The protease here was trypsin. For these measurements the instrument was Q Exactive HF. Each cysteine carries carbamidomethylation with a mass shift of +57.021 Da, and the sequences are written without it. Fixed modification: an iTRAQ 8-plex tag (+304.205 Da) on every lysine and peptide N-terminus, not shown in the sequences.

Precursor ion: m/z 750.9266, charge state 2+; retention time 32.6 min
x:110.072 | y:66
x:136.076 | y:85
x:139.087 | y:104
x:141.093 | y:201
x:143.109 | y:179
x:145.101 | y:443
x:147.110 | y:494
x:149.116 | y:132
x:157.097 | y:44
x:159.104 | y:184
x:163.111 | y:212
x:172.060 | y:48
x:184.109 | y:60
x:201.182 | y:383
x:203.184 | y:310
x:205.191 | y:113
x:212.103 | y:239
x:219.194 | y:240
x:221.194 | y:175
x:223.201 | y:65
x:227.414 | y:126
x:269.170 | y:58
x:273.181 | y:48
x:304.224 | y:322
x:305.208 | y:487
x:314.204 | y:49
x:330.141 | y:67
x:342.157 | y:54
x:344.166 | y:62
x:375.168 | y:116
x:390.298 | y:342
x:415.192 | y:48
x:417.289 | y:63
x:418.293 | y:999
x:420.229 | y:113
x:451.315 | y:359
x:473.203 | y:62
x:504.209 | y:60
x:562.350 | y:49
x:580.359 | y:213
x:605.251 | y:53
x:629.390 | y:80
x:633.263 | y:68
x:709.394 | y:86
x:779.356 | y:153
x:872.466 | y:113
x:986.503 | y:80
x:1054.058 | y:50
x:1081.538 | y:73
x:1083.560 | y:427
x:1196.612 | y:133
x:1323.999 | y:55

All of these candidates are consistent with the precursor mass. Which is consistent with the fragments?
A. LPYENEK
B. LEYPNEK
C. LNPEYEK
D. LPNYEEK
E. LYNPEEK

The answer is D.

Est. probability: 0.99
Ion assignments: 136.076 immonium Y; 305.208 cleaved tag; 390.298 a1; 418.293 b1; 451.315 y1; 504.209 internal PNYE; 562.350 y2-H2O; 580.359 y2; 629.390 b3; 709.394 y3; 872.466 y4; 986.503 y5; 1083.560 y6